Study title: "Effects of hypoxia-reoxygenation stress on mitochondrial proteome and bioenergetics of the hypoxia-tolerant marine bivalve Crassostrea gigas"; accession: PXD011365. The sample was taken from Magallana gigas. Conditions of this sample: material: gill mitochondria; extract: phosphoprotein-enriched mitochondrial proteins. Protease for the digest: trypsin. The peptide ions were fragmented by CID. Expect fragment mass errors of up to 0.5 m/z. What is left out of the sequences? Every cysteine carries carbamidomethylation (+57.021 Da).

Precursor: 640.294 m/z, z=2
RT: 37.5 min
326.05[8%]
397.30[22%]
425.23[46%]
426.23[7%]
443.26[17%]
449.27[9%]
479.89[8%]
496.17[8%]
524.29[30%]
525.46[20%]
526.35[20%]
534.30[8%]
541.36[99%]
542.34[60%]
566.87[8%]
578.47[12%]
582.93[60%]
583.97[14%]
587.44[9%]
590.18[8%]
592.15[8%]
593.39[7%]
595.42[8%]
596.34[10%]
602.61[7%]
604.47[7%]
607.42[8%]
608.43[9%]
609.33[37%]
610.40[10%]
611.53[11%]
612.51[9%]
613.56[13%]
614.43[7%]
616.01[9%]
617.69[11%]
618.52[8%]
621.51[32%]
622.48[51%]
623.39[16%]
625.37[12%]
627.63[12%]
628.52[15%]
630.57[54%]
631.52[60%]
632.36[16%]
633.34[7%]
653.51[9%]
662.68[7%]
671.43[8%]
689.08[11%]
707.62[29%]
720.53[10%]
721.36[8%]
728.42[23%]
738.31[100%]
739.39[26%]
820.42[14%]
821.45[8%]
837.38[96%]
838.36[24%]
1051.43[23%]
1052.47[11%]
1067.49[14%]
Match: EVDVVECTSNK
Estimated confidence: 0.99
Next best: -
Modified residues: only the fixed ones
Chemical formula: C51H86N14O22S
Explained intensity: 39%
Cleavages seen: 5 of 10
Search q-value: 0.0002
Precursor neutral mass: 1278.573 Da
Residues the ladder does not order: E1-V2, D3-V4, T8-K11
Interpreted peaks: y4 at 449.27; y5 at 609.33; y6 at 738.31; y7 at 837.38; y9 at 1051.43; y9++ at 526.35; b4 at 443.26; b6 at 671.43; y5-NH3 at 592.15; b3-H2O at 326.05; b4-H2O at 425.23; b5-H2O at 524.29; precursor-H2O++ at 631.52; y5 isotope at 610.40; y6 isotope at 739.39; y7 isotope at 838.36; y9 isotope at 1052.47